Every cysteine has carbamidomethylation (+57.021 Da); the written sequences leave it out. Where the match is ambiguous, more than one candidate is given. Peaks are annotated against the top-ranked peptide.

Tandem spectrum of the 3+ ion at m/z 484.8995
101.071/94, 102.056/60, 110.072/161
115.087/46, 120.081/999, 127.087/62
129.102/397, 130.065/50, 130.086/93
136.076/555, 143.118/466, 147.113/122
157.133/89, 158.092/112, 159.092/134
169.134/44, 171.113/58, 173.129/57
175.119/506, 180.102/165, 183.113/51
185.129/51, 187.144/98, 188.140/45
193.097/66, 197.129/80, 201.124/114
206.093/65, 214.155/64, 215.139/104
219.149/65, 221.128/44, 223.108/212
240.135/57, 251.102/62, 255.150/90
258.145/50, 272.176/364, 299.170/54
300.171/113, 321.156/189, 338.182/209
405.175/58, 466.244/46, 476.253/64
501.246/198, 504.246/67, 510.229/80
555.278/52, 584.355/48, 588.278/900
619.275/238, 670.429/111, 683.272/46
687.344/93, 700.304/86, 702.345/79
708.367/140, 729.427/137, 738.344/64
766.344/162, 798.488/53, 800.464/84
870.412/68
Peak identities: 175.119 y1; 338.182 y2; 501.246 y3; 588.278 y4; 687.344 y5; 258.145 b2; 504.246 b4; 619.275 b5; 766.344 b6; 158.092 y1-NH3; 321.156 y2-NH3; 240.135 b2-H2O; 555.278 b5-CH4SO; 702.345 b6-CH4SO; 476.253 a4; 738.344 a6; 223.108 int SY-CO; 251.102 int SY; 102.056 E immonium; 120.081 F immonium; 136.076 Y immonium
Candidate sequences:
- KEM(ox)VDFVSYYR (99%)
Modifications: oxidation on M3
Molecular formula: C66H97N15O20S
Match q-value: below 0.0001
Protein match: Uncharacterized protein (PTTT1_LOCUS2329, A0A8J9SDG2)
Protein positions: 86-96
Precursor neutral mass: 1451.677 Da
Stretches of unproven order: K1-E2, M3-V4

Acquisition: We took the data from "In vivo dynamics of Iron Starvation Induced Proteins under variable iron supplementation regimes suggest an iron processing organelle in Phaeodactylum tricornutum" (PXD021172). Source species: Phaeodactylum tricornutum. Enzyme: trypsin. Note that the instrument was Q Exactive Plus.